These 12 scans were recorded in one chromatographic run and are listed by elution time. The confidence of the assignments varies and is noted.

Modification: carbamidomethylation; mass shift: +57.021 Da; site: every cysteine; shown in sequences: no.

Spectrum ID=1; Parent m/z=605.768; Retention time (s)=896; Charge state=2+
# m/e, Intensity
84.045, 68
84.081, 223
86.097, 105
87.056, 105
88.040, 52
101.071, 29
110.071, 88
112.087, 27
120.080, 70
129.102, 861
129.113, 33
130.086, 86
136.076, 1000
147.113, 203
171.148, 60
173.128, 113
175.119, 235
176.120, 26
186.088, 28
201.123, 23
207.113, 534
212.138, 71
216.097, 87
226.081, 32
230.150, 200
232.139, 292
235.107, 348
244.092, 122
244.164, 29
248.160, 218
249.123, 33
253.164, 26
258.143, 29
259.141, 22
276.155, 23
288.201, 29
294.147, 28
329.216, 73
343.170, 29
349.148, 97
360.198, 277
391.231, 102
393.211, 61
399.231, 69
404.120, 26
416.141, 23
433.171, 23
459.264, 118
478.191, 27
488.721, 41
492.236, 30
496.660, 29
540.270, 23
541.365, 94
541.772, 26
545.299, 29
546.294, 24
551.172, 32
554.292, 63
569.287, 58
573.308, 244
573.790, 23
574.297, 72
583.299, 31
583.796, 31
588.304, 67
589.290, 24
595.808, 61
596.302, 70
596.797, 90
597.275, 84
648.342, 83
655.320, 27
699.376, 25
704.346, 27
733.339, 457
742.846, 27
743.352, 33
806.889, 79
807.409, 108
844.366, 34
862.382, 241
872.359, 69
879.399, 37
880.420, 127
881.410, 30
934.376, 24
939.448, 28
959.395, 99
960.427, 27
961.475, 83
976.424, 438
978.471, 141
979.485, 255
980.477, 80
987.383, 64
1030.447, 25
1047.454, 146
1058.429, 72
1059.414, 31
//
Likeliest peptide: YANECNVQGR
Est. probability: 99%
Fragment matches: imm. Y 136.08, a2 207.11, y6 733.34, y8 976.42, b2 235.11, y2 232.14, y3 360.20, y5 573.31, y7 862.38, y1 175.12, y9 1047.45, int(NE) 244.09, y4 459.26, imm. N 87.06, y8-NH3 959.40, b3 349.15, int(NE-CO) 216.10, imm. E-H2O 84.05, y8^2+ 488.72, y7-H2O 844.37, imm. R 129.11, int(NE-H2O) 226.08, imm. Q 101.07, y3-NH3 343.17, int(AN) 186.09, imm. R-NH3 112.09, b4 478.19, int(NEC) 404.12, y1 M+1 176.12

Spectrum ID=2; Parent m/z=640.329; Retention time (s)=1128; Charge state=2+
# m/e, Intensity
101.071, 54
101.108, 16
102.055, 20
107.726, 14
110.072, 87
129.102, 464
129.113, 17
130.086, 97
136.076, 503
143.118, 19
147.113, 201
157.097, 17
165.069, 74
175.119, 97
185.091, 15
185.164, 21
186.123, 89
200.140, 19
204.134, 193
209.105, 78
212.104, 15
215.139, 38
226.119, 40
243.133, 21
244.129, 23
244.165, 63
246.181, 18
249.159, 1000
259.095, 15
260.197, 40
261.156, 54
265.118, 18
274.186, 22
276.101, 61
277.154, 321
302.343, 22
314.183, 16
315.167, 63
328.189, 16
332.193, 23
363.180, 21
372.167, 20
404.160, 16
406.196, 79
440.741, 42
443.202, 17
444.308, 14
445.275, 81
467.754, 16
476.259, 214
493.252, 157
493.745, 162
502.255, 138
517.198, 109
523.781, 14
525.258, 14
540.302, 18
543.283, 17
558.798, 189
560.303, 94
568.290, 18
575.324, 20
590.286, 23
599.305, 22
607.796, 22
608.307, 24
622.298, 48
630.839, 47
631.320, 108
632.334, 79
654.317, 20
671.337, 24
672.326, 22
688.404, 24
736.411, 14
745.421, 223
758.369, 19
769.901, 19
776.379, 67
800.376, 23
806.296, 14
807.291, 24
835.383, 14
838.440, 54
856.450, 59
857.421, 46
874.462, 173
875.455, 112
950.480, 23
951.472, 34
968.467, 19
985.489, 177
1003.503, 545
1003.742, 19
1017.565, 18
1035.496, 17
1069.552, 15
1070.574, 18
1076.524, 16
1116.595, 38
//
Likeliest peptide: unidentified

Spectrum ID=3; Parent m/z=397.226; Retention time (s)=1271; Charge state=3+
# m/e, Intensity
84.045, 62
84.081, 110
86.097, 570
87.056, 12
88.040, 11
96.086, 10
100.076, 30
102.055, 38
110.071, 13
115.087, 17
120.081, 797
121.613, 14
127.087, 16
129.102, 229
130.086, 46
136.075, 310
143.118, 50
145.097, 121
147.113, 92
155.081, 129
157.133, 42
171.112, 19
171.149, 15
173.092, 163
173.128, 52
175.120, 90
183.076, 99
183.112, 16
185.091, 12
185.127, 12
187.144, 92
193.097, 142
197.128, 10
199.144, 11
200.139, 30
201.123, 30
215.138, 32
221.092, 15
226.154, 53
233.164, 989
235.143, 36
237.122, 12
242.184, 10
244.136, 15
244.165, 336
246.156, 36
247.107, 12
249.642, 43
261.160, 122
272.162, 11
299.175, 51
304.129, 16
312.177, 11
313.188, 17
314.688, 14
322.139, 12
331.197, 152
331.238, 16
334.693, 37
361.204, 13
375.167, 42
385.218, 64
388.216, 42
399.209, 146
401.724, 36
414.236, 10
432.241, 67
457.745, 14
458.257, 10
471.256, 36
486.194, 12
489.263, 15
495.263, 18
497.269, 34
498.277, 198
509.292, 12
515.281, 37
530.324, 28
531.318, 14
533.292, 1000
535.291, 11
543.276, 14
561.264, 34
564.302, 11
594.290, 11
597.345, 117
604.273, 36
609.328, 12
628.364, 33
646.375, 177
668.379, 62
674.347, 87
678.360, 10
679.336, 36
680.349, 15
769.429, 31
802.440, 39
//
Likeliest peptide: ATTIKLEGEAR as its M+1 isotope
Est. probability: 50%
Close rivals: anything else (confidence 50%)
Fragment matches: imm. L/I 86.10, b2 173.09, b2-H2O 155.08, a2 145.10, imm. K-NH3 84.08, y1 175.12, y6 674.35, imm. E-H2O 84.05, y7 802.44, imm. E 102.06, y7^2+ 401.72, y2 246.16, y5 561.26

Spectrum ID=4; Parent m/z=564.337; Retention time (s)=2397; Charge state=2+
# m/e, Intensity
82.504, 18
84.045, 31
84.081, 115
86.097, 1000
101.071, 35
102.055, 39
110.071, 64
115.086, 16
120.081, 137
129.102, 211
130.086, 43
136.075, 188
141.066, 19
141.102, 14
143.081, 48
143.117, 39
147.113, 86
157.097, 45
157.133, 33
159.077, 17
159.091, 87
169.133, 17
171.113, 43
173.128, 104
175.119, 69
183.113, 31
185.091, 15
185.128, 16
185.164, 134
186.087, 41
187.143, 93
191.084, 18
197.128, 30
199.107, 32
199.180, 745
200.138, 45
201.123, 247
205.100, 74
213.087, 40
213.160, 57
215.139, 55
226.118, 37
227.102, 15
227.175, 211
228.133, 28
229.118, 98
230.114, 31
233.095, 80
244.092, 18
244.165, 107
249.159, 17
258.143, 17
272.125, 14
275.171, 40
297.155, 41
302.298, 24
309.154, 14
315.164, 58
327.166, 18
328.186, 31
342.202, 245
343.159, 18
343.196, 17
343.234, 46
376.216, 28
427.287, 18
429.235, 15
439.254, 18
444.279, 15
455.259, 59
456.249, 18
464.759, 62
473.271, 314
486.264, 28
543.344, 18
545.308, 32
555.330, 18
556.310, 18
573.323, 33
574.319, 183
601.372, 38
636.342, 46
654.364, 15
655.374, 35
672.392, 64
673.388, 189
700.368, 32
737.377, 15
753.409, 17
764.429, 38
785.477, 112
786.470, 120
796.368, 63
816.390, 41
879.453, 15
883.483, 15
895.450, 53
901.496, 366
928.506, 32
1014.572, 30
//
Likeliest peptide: unknown

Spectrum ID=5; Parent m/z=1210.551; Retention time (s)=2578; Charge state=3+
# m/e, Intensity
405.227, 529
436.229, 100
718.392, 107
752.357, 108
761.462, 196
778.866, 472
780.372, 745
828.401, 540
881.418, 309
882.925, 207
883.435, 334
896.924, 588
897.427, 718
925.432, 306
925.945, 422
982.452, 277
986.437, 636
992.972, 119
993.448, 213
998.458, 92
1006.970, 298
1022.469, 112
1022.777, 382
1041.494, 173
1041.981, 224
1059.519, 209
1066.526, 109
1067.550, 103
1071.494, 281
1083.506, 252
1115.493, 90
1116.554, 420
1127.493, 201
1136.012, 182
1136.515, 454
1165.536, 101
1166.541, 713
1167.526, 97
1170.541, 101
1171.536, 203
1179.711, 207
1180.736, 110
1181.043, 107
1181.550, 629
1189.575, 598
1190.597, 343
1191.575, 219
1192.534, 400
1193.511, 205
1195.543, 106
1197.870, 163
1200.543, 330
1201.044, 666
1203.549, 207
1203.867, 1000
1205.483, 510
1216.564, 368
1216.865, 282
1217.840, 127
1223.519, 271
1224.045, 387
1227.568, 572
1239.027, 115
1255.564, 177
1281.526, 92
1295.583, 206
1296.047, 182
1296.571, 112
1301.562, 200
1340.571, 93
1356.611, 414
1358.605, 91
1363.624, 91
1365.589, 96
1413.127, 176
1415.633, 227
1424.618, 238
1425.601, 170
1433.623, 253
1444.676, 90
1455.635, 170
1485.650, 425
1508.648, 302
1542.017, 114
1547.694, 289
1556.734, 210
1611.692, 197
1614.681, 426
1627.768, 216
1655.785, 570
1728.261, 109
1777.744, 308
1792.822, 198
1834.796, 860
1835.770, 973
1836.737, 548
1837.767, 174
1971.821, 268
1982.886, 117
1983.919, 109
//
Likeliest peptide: GLIYDRPNHDNFNVHGYEEEGSTTTPYDMVR as its M+3 isotope
Est. probability: 99%
Fragment matches: precursor-NH3^3+ 1203.87, y16 1834.80, y6 780.37, b15^2+ M+1 897.43, b20^2+ M+1 1201.04, y17^2+ 986.44, b10 1181.55, b15^2+ 896.92, y11 1227.57, b14 1655.79, b14^2+ 828.40, y3 405.23, b13^2+ 778.87, b19^2+ M+1 1136.52, y14 1614.68, y13 1485.65, y12 1356.61, b20^2+ 1200.54, y7 881.42, y15 1777.74, b16^2+ 925.43, b17^2+ 1006.97, b18^2+ 1071.49, y8 982.45, y21^2+ 1223.52, y17 1971.82, y9 1083.51, b25-NH3^2+ 1415.63, b13 1556.73, precursor-H2O^3+ 1203.55, y10 M+1 1171.54, b19-NH3^2+ 1127.49, b15 1792.82, b28^2+ 1611.69, b19^2+ 1136.01, b9 1066.53, b6 718.39, y10 1170.54, y23-H2O^2+ 1340.57, b17-NH3^2+ 998.46

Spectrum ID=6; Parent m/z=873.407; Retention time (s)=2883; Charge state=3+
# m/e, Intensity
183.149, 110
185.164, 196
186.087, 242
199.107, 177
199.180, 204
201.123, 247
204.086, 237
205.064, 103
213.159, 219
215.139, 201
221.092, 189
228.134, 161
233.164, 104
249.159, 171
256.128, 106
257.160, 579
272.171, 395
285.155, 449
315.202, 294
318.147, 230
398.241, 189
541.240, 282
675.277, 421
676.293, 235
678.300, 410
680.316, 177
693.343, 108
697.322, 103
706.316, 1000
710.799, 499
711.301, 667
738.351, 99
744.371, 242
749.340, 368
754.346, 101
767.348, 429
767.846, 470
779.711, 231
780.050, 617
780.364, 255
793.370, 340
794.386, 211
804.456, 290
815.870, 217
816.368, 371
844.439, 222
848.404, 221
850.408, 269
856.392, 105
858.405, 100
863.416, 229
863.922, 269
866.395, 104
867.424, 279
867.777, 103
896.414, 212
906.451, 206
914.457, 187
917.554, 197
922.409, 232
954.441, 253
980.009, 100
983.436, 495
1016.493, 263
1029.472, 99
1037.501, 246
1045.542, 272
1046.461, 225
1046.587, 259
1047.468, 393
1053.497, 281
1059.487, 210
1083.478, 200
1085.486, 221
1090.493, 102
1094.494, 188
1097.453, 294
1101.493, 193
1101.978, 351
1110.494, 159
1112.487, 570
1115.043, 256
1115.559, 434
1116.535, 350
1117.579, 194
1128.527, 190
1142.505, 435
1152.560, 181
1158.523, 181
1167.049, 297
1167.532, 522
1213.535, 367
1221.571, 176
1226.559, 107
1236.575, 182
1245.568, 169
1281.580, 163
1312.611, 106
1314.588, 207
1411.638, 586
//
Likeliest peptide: GAGVIQGQHNLDDSIESFAHSCFK as its M+1 isotope
Est. probability: 75%
Close rivals: GAGVIQ(deam)GQHNLDDSIESFAHSCFK (confidence 10%); anything else (confidence 15%)
Fragment matches for the leading candidate: a4 257.16, y9 1112.49, y8 983.44, b4 285.16, y5 678.30, y6 749.34, y19-NH3^2+ 1101.98, y20^2+ 1167.05, y4 541.24, b15-H2O^2+ 744.37, b3 186.09, y18^2+ 1046.46, y7 896.41, y19-H2O^2+ 1101.49, b5 398.24, y9-H2O 1094.49, y22-NH3^2+ 1236.58, y20-NH3^2+ 1158.52, int(AGV) 228.13, y19^2+ 1110.49, y11 1312.61

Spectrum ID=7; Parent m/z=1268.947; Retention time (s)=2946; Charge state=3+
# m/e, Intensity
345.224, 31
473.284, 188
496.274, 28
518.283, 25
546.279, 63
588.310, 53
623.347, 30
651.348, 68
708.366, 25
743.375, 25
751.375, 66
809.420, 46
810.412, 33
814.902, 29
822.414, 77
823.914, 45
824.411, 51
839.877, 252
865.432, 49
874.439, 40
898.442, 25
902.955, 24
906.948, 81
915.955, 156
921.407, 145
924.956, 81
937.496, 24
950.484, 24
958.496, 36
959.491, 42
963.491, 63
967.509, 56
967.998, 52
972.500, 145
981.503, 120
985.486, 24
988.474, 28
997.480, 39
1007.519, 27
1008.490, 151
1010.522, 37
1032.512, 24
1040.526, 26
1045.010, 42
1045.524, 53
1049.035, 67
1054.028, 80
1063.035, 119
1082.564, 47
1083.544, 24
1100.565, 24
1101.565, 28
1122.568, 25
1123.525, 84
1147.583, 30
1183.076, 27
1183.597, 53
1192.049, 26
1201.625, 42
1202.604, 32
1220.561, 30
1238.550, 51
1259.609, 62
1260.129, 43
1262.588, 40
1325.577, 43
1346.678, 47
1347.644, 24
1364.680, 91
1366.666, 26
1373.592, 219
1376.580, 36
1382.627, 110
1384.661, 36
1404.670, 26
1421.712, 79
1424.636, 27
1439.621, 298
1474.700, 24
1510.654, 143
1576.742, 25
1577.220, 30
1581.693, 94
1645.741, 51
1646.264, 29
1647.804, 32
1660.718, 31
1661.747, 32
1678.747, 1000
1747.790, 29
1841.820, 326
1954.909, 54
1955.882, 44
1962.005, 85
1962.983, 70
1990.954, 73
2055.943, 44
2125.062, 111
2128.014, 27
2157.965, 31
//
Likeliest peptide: ELASLHGTKYTYGPGATTIYPAAGGSDDWAYDQGIR as its M+2 isotope
Est. probability: 99%
Fragment matches: y16 1678.75, y17 1841.82, y13 1439.62, y16^2+ 839.88, y4 473.28, b18-H2O^2+ 915.96, y8 1008.49, b19-H2O^2+ 972.50, y17^2+ 921.41, y14 1510.65, b19^2+ 981.50, b20^2+ 1063.04, b20 2125.06, y15 1581.69, b12 1364.68, b19 1962.01, y9 1123.53, b18^2+ 924.96, b20-H2O^2+ 1054.03, b13 1421.71, y7 822.41, b6 651.35, y6 751.38, y18 1954.91, y5 588.31, b16^2+ M+1 824.41, y10 1238.55, b17-H2O^2+ 865.43, b10-H2O 1082.56, b12-H2O 1346.68, b8 809.42, b16^2+ 823.91, y19 2055.94, y11 1325.58, b11 1201.63, precursor-NH3^3+ 1262.59, b17^2+ 874.44, b24-NH3^2+ 1202.60, y16-H2O 1660.72, y3 345.22, a6 623.35, b16-H2O^2+ 814.90, b10 M+1 1101.57, b5-H2O 496.27, y27-H2O^2+ 1424.64, b13-NH3 1404.67, y30^2+ 1576.74, b7 708.37, b10 1100.57, b10-NH3 1083.54, b12-NH3 1347.64

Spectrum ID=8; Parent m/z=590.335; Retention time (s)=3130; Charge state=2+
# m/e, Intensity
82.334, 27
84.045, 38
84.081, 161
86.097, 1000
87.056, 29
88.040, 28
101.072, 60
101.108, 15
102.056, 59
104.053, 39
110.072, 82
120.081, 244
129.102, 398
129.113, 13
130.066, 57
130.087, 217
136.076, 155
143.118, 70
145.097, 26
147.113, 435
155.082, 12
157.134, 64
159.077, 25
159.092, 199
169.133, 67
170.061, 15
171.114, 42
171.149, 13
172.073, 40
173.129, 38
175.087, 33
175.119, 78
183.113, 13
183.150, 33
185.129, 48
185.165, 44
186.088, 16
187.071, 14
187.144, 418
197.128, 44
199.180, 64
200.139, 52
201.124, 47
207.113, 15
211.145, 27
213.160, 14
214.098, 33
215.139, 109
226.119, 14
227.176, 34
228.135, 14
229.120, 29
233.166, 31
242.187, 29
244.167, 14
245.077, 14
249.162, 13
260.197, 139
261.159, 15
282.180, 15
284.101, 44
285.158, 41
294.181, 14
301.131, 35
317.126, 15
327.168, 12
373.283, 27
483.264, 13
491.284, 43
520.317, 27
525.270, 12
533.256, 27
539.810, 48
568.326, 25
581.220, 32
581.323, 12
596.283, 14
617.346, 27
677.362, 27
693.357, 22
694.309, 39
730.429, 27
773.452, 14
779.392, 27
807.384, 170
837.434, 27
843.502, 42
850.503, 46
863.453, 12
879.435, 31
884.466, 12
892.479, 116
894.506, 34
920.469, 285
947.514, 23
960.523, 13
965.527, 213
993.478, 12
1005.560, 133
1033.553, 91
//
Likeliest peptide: TLDNDILLIK with a sodium ion in place of a proton (+21.982 Da) (unlocalised)
Est. probability: 90%
Fragment matches: imm. L/I 86.10, y1 147.11, a2 187.14, y1-H2O 129.10, b8 920.47, y1-NH3 130.09, y8 965.53, b7 807.38, imm. K-NH3 84.08, y2 260.20, a9 1005.56, a8 892.48, b2 215.14, b9 1033.55, int(IL-CO) 199.18, y9^2+ 539.81, int(LD-CO) 201.12, y7 850.50, b2-H2O 197.13, b6 694.31, int(IL) 227.18, b5 581.22, int(LD) 229.12, imm. N 87.06, y2-H2O 242.19, imm. D 88.04, y3 373.28, a7 779.39, y8-H2O 947.51, imm. K 101.11, y8^2+ 483.26, precursor-H2O^2+ 581.32

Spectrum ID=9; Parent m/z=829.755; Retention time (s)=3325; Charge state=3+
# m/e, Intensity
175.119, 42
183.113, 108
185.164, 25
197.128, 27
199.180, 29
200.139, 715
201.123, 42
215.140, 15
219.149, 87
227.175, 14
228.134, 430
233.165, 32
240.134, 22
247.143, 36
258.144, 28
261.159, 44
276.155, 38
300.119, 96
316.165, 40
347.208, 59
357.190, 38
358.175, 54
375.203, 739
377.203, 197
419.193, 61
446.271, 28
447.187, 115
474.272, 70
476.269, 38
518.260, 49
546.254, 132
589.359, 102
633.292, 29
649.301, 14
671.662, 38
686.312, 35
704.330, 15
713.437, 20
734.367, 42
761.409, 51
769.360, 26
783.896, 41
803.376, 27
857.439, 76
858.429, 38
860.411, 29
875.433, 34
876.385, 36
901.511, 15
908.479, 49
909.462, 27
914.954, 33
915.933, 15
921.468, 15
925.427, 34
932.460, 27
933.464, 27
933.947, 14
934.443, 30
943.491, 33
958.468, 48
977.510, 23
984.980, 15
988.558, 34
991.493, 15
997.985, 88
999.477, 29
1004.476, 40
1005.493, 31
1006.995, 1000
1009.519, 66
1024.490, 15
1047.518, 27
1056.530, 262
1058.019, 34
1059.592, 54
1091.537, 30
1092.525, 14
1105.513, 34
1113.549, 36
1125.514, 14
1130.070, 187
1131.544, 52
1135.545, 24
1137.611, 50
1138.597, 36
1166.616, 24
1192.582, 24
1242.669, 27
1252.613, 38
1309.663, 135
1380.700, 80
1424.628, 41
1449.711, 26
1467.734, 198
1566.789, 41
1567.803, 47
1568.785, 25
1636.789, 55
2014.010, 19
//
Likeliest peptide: NLFVPSDFVSAGDKTFGDLVTEK as its M+1 isotope
Est. probability: 99%
Fragment matches: y19^2+ 1007.00, b3 375.20, a2 200.14, b2 228.13, y20^2+ 1056.53, y14 1467.73, y3 377.20, y21^2+ 1130.07, y12 1309.66, int(PSDFV) 546.25, int(PSDF) 447.19, int(VT-H2O) 183.11, y5 589.36, int(PSD) 300.12, y19-H2O^2+ 997.99, int(FV-CO) 219.15, y13 1380.70, y16^2+ 857.44, b4 474.27, y9 1009.52, a3 347.21, b3-NH3 358.18, y7 761.41, y10 1137.61, y8 908.48, y18^2+ 958.47, y15 M+1 1567.80, int(LF) 261.16, y14^2+ 734.37, int(VT) 201.12, y15^2+ 783.90, y15 1566.79, y2 276.16, y4 476.27, b3-H2O 357.19, int(FV) 247.14, y17^2+ 914.95, int(LF-CO) 233.17, int(PSDFVS) 633.29, y2-H2O 258.14, y20-H2O^2+ 1047.52, int(VP) 197.13, y14-H2O 1449.71

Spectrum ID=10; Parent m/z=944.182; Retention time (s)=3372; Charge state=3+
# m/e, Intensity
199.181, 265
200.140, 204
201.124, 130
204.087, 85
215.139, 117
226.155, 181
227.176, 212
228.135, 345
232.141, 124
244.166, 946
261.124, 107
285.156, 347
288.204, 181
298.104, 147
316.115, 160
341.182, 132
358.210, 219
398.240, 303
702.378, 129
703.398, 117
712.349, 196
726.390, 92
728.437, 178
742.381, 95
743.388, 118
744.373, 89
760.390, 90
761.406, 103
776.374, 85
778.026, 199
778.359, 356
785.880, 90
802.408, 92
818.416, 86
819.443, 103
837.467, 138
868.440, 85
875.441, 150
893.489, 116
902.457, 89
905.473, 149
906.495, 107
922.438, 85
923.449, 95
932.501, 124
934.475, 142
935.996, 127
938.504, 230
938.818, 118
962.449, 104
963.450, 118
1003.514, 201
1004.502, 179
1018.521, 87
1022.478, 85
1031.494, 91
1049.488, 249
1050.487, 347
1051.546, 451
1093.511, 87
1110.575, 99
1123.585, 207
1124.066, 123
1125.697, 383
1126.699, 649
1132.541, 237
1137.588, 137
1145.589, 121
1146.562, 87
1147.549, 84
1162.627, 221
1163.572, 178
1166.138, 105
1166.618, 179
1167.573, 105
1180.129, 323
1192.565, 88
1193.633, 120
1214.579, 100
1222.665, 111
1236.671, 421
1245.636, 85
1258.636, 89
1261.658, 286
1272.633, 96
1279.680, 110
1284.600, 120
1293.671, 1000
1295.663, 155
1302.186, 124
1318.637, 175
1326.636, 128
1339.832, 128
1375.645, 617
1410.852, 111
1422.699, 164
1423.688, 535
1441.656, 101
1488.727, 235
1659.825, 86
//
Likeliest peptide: LLAEIADYFRPIRDEALDSGLLNPK as its M+1 isotope
Est. probability: 90%
Fragment matches: b23^2+ 1293.67, y2 244.17, b18^2+ 1051.55, b22^2+ 1236.67, b21^2+ 1180.13, int(GLLN) 398.24, a2 199.18, y3 358.21, b2 227.18, b20^2+ 1123.59, y2-H2O 226.16, y7 728.44, int(DEA) 316.12, int(DEA-H2O) 298.10, b14^2+ 837.47, y3-NH3 341.18, y23^2+ 1302.19, y20^2+ 1145.59, y21-NH3^2+ 1193.63, y15^2+ 819.44, b7 726.39, b9-H2O 1018.52

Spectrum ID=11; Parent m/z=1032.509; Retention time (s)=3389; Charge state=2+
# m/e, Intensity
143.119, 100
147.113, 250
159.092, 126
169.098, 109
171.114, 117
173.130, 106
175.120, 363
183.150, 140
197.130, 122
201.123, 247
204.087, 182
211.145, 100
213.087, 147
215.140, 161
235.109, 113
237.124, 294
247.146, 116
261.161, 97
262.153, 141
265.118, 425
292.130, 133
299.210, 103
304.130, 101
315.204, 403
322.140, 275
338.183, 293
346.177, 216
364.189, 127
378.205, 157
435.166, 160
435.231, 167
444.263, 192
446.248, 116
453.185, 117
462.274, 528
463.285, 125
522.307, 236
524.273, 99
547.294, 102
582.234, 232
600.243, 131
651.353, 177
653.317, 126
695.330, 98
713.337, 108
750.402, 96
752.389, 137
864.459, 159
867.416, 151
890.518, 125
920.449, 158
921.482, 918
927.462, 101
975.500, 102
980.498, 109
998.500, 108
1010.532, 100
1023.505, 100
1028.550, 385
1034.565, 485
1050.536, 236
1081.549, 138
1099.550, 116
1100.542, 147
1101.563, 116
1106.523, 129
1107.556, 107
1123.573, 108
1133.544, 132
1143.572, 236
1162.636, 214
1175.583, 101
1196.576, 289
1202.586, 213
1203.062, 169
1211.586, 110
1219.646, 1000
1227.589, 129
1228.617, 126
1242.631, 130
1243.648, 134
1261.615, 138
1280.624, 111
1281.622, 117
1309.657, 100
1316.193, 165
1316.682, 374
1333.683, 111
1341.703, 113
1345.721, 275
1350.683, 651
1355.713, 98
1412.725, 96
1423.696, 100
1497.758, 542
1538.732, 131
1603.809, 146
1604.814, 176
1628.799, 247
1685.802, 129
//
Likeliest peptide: ISYAMFMGQLGNVEAIYR as its M+1 isotope
Est. probability: 90%
Fragment matches: y11 1219.65, y8 921.48, y12 1350.68, y13 1497.76, y9 1034.57, y1 175.12, y2 338.18, int(SYA) 322.14, b2 201.12, y14 1628.80, y4 522.31, b3-H2O 346.18, y10 1162.64, y5 651.35, b4 435.23, y7 864.46, b3 364.19, int(SYAM) 453.19, b6 713.34, a2 173.13, int(SYA-H2O) 304.13, precursor-NH3^2+ 1023.51, b6-H2O 695.33

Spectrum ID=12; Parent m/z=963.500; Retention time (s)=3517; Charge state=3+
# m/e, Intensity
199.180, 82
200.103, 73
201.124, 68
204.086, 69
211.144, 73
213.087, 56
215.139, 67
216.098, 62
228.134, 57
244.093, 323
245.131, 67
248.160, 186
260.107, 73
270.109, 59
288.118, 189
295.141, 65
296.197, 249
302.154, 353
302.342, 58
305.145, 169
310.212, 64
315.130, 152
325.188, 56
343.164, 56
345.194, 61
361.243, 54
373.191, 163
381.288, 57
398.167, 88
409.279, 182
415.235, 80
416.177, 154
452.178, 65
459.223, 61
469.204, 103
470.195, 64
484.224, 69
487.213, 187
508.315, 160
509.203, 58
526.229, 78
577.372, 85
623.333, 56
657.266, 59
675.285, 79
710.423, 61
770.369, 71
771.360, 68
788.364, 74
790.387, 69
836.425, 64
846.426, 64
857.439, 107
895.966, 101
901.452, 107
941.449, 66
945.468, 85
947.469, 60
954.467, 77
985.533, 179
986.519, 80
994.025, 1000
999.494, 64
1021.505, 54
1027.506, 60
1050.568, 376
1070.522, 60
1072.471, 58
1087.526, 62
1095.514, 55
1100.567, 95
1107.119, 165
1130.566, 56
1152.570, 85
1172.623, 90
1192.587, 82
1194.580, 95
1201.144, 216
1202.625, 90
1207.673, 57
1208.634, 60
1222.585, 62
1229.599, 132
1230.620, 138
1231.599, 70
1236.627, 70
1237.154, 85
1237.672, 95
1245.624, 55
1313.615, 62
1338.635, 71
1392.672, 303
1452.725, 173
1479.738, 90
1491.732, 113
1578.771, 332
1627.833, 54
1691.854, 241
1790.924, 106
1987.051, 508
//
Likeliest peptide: TADQAGMIIPVVISVYEDKSFDFITK as its M+1 isotope
Est. probability: 99%
Fragment matches: y17^2+ 994.03, y17 1987.05, y18^2+ 1050.57, int(GMI) 302.15, y13 1578.77, int(DQ) 244.09, y11 1392.67, int(PVV) 296.20, y14 1691.85, y21^2+ 1201.14, b3 288.12, b5 487.21, y2 248.16, int(IPVV) 409.28, y8 985.53, y19^2+ 1107.12, int(AGMI) 373.19, y4 508.32, b4 416.18, int(ADQ) 315.13, y10 1229.60, y12 1491.73, b9 901.45, y7 857.44, y15 1790.92, b5-H2O 469.20, y15^2+ 895.97, y9 1100.57, y20^2+ 1172.62, b4-H2O 398.17, int(GMII) 415.24, b7 675.29, b6-H2O 526.23, b8 788.36, int(QA) 200.10, int(AGM) 260.11, int(IP) 211.14, int(IS) 201.12, int(IT) 215.14, int(MI) 245.13, b5-NH3 470.20, y14^2+ 846.43, int(IPV) 310.21, int(DQ-CO) 216.10, a5 459.22, b3-H2O 270.11, b7-H2O 657.27, y5 623.33, y3 361.24

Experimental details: Peptides were produced with trypsin as the protease.